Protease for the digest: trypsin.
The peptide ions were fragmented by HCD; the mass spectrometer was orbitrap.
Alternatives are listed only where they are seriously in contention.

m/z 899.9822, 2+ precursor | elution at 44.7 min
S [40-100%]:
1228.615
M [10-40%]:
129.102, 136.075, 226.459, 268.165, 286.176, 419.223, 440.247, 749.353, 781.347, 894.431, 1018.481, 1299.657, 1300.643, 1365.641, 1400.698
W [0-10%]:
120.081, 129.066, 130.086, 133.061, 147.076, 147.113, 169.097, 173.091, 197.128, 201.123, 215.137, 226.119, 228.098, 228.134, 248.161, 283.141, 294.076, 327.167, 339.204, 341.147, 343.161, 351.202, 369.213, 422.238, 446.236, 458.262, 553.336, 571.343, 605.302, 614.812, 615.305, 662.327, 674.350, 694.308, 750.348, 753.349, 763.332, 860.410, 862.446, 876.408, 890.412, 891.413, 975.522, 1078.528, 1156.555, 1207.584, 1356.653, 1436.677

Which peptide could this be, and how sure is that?
ITALTAPLSAADIDEAAR, probability 0.99

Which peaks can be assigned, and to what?
446.236	y4
674.350	y6
860.410	y8
1018.481	y10
1228.615	y12
614.812	y12++
1299.657	y13
1400.698	y14
215.137	b2
286.176	b3
571.343	b6
197.128	b2-H2O
268.165	b3-H2O
553.336	b6-H2O
369.213	internal APLS
440.247	internal PLSAA

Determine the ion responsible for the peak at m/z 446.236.
The ion at m/z 446.236 is y4, corresponding to the last 4 residues (EAAR), charge 1+.

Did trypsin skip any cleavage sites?
Count: 0.